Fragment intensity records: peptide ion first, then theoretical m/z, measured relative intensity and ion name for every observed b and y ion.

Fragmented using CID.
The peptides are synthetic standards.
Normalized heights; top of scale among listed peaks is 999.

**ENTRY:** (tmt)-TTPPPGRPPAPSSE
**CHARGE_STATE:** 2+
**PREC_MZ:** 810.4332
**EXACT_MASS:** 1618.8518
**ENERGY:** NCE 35
[331.218 140] [b1]
[419.177 30] [y4]
[432.266 270] [b2]
[497.751 20] [y10++]
[546.278 50] [y11++]
[587.267 40] [y6]
[594.804 90] [y12++]
[601.348 20] [b10++]
[626.371 10] [b4]
[684.320 210] [y7]
[693.391 20] [b12++]
[736.907 70] [b13++]
[780.445 60] [b6]
[897.442 20] [y9]
[936.546 80] [b7]
[994.495 100] [y10]
[1091.548 150] [y11]
[1188.601 999] [y12]
[1201.689 30] [b10]
[1289.648 190] [y13]
END

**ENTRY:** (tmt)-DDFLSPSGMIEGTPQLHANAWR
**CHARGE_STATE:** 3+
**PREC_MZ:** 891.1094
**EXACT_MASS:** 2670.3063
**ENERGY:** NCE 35
[345.197 40] [b1]
[361.198 50] [y2]
[377.691 90] [y6++]
[432.235 50] [y3]
[434.233 20] [y7++]
[460.224 130] [b2]
[498.262 10] [y8++]
[546.278 340] [y4]
[597.312 70] [y10++]
[607.292 80] [b3]
[617.315 400] [y5]
[625.823 110] [y11++]
[690.344 100] [y12++]
[720.377 290] [b4]
[746.886 90] [y13++]
[754.374 370] [y6]
[807.409 579] [b5]
[812.407 80] [y14++]
[840.917 150] [y15++]
[867.458 280] [y7]
[904.461 20] [b6]
[932.960 120] [y17++]
[976.476 110] [y18++]
[991.493 80] [b7]
[995.517 90] [y8]
[1028.006 110] [b17++]
[1033.018 60] [y19++]
[1048.515 240] [b8]
[1063.525 140] [b18++]
[1092.570 999] [y9]
[1106.552 160] [y20++]
[1120.546 110] [b19++]
[1156.065 130] [b20++]
[1164.066 50] [y21++]
[1179.555 360] [b9]
[1193.617 90] [y10]
[1249.105 120] [b21++]
[1250.639 260] [y11]
[1292.639 160] [b10]
[1379.682 200] [y12]
[1421.682 150] [b11]
[1478.703 40] [b12]
[1492.766 50] [y13]
[1579.751 130] [b13]
[1623.806 100] [y14]
[1917.947 20] [b16]
END

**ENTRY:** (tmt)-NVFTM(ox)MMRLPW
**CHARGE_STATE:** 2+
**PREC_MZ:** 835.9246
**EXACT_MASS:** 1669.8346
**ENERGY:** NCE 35
[302.150 210] [y2]
[344.213 210] [b1]
[415.234 210] [y3]
[443.282 210] [b2]
[571.335 53] [y4]
[590.350 210] [b3]
[614.787 105] [y9++]
[628.811 473] [b8++]
[664.322 105] [y10++]
[685.353 579] [b9++]
[691.398 263] [b4]
[702.376 105] [y5]
[733.880 999] [b10++]
[980.451 105] [y7]
[1081.499 105] [y8]
[1228.568 263] [y9]
[1327.636 158] [y10]
[1369.699 263] [b9]
END

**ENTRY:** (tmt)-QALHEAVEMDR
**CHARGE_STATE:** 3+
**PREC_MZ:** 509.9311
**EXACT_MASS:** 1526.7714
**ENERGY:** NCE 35
[175.119 110] [y1]
[290.146 30] [y2]
[340.208 609] [b4++]
[358.229 30] [b1]
[360.671 20] [y6++]
[404.729 909] [b5++]
[421.186 190] [y3]
[425.192 40] [y7++]
[429.266 140] [b2]
[440.248 999] [b6++]
[489.782 340] [b7++]
[493.722 450] [y8++]
[542.350 659] [b3]
[550.229 350] [y4]
[554.303 290] [b8++]
[585.782 10] [y10++]
[619.824 50] [b9++]
[649.297 450] [y5]
[677.337 300] [b10++]
[679.409 110] [b4]
[720.334 569] [y6]
[808.451 10] [b5]
[849.377 380] [y7]
[986.436 20] [y8]
END

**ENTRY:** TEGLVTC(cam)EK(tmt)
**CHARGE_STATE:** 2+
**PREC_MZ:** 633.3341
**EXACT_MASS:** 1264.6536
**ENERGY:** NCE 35
[231.098 110] [b2]
[288.119 130] [b3]
[376.276 270] [y1]
[383.702 100] [y4++]
[401.203 120] [b4]
[433.236 50] [y5++]
[489.778 40] [y6++]
[500.271 240] [b5]
[505.318 210] [y2]
[518.289 260] [y7++]
[582.810 100] [y8++]
[601.319 280] [b6]
[665.349 350] [y3]
[761.350 240] [b7]
[766.397 999] [y4]
[865.465 370] [y5]
[890.392 70] [b8]
[978.549 20] [y6]
[1035.571 140] [y7]
END

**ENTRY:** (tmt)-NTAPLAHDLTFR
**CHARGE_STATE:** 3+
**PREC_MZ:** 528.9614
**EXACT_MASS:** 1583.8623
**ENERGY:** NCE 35
[175.119 150] [y1]
[322.187 50] [y2]
[344.213 50] [b1]
[394.706 999] [y6++]
[423.235 140] [y3]
[430.225 320] [y7++]
[445.261 140] [b2]
[467.769 340] [b7++]
[486.767 80] [y8++]
[516.298 669] [b3]
[525.282 20] [b8++]
[535.293 60] [y9++]
[536.319 300] [y4]
[570.812 30] [y10++]
[581.825 100] [b9++]
[613.351 20] [b4]
[621.336 90] [y11++]
[632.348 100] [b10++]
[651.346 699] [y5]
[705.883 170] [b11++]
[726.435 360] [b5]
[788.405 360] [y6]
[797.472 669] [b6]
[859.442 150] [y7]
[972.526 30] [y8]
[1069.579 30] [y9]
END

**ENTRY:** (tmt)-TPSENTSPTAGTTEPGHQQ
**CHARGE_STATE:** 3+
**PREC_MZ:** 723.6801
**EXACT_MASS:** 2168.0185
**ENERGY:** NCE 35
[331.218 50] [b1]
[412.194 50] [y3]
[428.271 20] [b2]
[449.207 10] [y8++]
[469.215 50] [y4]
[477.717 10] [y9++]
[513.236 40] [y10++]
[515.303 30] [b3]
[563.760 71] [y11++]
[566.268 999] [y5]
[612.286 232] [y12++]
[644.345 61] [b4]
[655.802 40] [y13++]
[695.311 242] [y6]
[706.326 91] [y14++]
[758.388 61] [b5]
[796.358 161] [y7]
[859.436 141] [b6]
[897.406 81] [y8]
[946.468 767] [b7]
[947.953 333] [b17++]
[954.428 252] [y9]
[1011.982 61] [b18++]
[1025.465 20] [y10]
[1126.512 20] [y11]
[1144.568 50] [b9]
[1215.605 81] [b10]
[1223.565 61] [y12]
[1272.627 30] [b11]
END

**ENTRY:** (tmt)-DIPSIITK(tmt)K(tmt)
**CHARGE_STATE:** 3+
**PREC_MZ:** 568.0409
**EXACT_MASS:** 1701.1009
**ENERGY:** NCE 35
[345.197 300] [b1]
[367.270 30] [y2++]
[376.276 110] [y1]
[417.794 80] [y3++]
[458.281 270] [b2]
[474.336 140] [y4++]
[530.878 40] [y5++]
[555.334 10] [b3]
[622.921 999] [y7++]
[642.366 50] [b4]
[663.924 140] [b8++]
[679.463 340] [y8++]
[733.534 50] [y2]
[755.450 100] [b5]
[834.581 90] [y3]
[868.534 40] [b6]
[947.665 30] [y4]
[969.582 10] [b7]
[1244.834 10] [y7]
END

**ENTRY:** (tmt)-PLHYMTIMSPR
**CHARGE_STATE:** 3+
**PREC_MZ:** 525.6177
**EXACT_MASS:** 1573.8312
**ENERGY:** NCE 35
[175.119 40] [y1]
[245.626 10] [y4++]
[272.172 30] [y2]
[289.187 719] [b3++]
[302.168 20] [y5++]
[327.223 10] [b1]
[352.692 10] [y6++]
[359.204 160] [y3]
[370.718 909] [b4++]
[418.212 30] [y7++]
[436.239 400] [b5++]
[440.307 430] [b2]
[486.762 330] [b6++]
[490.244 999] [y4]
[499.744 80] [y8++]
[543.304 170] [b7++]
[568.273 40] [y9++]
[577.366 939] [b3]
[603.328 480] [y5]
[608.825 110] [b8++]
[624.815 20] [y10++]
[652.341 40] [b9++]
[700.867 50] [b10++]
[704.376 969] [y6]
[740.429 110] [b4]
[835.416 440] [y7]
[871.470 30] [b5]
[972.517 10] [b6]
[998.480 120] [y8]
END

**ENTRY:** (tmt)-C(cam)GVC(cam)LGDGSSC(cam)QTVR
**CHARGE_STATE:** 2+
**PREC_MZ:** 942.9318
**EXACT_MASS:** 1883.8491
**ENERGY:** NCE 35
[375.235 10] [y3]
[390.201 70] [b1]
[419.198 10] [y7++]
[447.222 70] [b2]
[447.709 10] [y8++]
[503.294 10] [y4]
[546.291 150] [b3]
[663.324 20] [y5]
[706.321 160] [b4]
[750.356 40] [y6]
[819.405 140] [b5]
[837.388 30] [y7]
[876.427 110] [b6]
[894.410 999] [y8]
[991.454 799] [b7]
[1009.437 40] [y9]
[1048.475 40] [b8]
[1066.458 160] [y10]
[1135.507 50] [b9]
[1179.542 80] [y11]
[1222.539 30] [b10]
[1339.573 110] [y12]
[1382.570 20] [b11]
[1438.641 20] [y13]
[1495.663 80] [y14]
[1510.629 20] [b12]
[1611.676 20] [b13]
[1710.745 50] [b14]
END

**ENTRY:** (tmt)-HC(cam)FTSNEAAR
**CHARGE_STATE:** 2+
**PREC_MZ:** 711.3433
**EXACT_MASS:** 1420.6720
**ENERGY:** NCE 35
[246.156 10] [y2]
[280.643 10] [y5++]
[317.193 250] [y3]
[367.229 340] [b1]
[374.683 20] [y7++]
[446.236 50] [y4]
[488.729 160] [b6++]
[527.260 240] [b2]
[528.232 50] [y9++]
[553.250 320] [b7++]
[560.279 90] [y5]
[588.769 280] [b8++]
[624.287 140] [b9++]
[647.311 300] [y6]
[674.328 150] [b3]
[748.358 220] [y7]
[775.376 130] [b4]
[862.408 130] [b5]
[895.427 480] [y8]
[976.451 110] [b6]
[1055.458 999] [y9]
[1105.493 420] [b7]
[1176.531 200] [b8]
[1247.568 340] [b9]
END

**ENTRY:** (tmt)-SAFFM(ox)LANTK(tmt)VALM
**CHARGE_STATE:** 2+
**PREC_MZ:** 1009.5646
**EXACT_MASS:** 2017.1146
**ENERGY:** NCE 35
[317.202 20] [b1]
[388.239 80] [b2]
[535.308 140] [b3]
[668.880 10] [y10++]
[682.376 140] [b4]
[742.414 10] [y11++]
[790.506 80] [y5]
[793.444 340] [b10++]
[815.949 10] [y12++]
[829.412 120] [b5]
[842.978 549] [b11++]
[878.497 659] [b12++]
[891.553 90] [y6]
[935.039 999] [b13++]
[942.496 140] [b6]
[1013.533 20] [b7]
[1076.634 180] [y8]
[1127.576 40] [b8]
[1189.718 110] [y9]
[1228.623 30] [b9]
[1336.753 50] [y10]
[1483.821 50] [y11]
[1630.890 30] [y12]
[1701.927 20] [y13]
END

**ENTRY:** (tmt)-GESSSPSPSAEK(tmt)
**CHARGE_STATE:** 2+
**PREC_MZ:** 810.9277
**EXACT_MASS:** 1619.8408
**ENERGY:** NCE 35
[287.192 20] [b1]
[376.276 210] [y1]
[416.234 440] [b2]
[424.240 40] [y6++]
[503.266 120] [b3]
[576.355 190] [y3]
[590.298 160] [b4]
[663.387 30] [y4]
[667.836 50] [y11++]
[677.330 579] [b5]
[760.440 609] [y5]
[774.383 400] [b6]
[847.472 130] [y6]
[861.415 180] [b7]
[944.525 999] [y7]
[1031.557 100] [y8]
[1045.500 110] [b9]
[1116.537 20] [b10]
[1118.589 120] [y9]
[1205.621 210] [y10]
[1245.580 400] [b11]
END